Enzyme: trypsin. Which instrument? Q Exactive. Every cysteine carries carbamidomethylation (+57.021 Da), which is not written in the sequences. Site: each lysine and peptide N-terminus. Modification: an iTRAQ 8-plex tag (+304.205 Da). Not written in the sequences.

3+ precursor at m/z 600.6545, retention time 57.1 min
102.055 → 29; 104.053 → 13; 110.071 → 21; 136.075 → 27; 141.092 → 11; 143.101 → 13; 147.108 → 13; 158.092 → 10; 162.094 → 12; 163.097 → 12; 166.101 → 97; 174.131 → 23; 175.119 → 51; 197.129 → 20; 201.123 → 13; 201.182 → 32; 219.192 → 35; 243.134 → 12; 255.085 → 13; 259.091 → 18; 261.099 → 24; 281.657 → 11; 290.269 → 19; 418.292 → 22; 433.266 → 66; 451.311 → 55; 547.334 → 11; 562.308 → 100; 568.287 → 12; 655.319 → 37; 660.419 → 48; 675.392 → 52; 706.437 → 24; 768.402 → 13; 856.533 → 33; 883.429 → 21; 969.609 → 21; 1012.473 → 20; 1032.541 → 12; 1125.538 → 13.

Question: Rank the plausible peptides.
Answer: {"QEIIEDLSYMVR": 0.99}

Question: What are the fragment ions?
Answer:
102.055  imm E
104.053  imm M
136.075  imm Y
158.092  y1-NH3
175.119  y1
433.266  b1
562.308  b2
568.287  y4
655.319  y5
675.392  b3
768.402  y6
883.429  y7
1012.473  y8
1032.541  b6
1125.538  y9